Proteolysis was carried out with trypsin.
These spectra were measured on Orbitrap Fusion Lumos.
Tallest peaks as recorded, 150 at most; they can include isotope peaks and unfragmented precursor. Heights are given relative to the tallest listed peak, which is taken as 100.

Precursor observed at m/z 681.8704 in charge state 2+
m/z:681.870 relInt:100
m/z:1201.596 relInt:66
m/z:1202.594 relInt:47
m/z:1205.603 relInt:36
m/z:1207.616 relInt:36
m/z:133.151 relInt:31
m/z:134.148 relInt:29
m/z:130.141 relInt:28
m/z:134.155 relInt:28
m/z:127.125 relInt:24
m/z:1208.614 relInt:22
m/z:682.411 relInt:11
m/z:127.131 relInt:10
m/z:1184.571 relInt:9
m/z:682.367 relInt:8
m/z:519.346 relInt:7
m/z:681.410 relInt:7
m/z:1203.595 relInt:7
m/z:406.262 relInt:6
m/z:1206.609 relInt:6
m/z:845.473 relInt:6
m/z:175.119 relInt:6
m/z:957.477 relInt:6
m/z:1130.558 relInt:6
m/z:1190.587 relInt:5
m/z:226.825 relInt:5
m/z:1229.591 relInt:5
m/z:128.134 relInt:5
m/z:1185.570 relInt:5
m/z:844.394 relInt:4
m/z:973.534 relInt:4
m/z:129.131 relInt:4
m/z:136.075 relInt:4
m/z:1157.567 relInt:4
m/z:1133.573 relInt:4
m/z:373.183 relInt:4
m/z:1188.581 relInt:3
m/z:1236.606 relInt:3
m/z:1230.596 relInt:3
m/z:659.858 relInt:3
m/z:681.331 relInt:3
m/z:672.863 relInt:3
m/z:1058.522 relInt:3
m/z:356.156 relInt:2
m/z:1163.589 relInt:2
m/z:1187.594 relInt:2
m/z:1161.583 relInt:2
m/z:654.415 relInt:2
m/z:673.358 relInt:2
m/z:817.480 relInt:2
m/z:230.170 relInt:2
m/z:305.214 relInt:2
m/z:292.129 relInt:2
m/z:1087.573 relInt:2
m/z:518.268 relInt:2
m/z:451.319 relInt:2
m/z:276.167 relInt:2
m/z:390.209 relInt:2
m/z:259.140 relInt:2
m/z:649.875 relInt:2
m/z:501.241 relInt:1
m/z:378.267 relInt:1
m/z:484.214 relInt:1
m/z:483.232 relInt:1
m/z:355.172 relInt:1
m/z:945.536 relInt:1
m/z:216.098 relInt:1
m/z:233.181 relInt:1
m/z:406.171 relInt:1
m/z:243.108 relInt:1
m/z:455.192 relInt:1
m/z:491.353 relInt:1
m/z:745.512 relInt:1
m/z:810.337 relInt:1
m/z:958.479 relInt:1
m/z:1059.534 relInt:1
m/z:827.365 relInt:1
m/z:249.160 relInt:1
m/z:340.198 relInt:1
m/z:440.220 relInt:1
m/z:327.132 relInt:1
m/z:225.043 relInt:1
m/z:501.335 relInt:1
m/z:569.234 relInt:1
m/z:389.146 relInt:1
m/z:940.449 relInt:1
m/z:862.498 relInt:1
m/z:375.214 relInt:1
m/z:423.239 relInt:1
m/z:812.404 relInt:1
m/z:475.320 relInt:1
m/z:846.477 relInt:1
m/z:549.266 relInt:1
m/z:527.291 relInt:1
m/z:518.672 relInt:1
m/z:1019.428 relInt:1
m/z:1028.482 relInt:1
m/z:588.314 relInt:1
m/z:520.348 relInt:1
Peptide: (+304.21)-TLYYQNTR 0.99
PTMs: a TMTpro tag on the N-terminus
Formula: C55[13C]7H96N14[15N]2O18
Calculated monoisotopic mass: 1361.7264 Da
Precursor mass error: -0.1 ppm
Matched intensity: 51%
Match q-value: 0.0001
Observed mass: 1361.726 Da
Residues the ladder does not order: none
Assigned peaks: tag reporter (127.125); tag reporter (127.131); tag reporter (128.134); tag reporter (129.131); tag reporter (130.141); tag reporter (133.151); tag reporter (134.148); tag reporter (134.155); Imm-Y (136.075); y1 (175.119); y2-NH3 (259.140); y2 (276.167); cleaved tag (305.214); y3-NH3 (373.183); a1 (378.267); y3 (390.209); int YQN (406.171); b1 (406.262); int LYY (440.220); int YYQ (455.192); a2 (491.353); y4-NH3 (501.241); b2-H2O (501.335); y4 (518.268); b2 (519.346); b2 M+1 (520.348); int YYQN (569.234); a3 (654.415); prec-H2O++ (672.863); prec++ (681.870); prec++ M+1 (682.367); a4 (817.480); y6-NH3 (827.365); y6 (844.394); b4 (845.473); b4 M+1 (846.477); y7-NH3 (940.449); a5 (945.536); y7 (957.477); y7 M+1 (958.479); b5 (973.534); b6 (1087.573)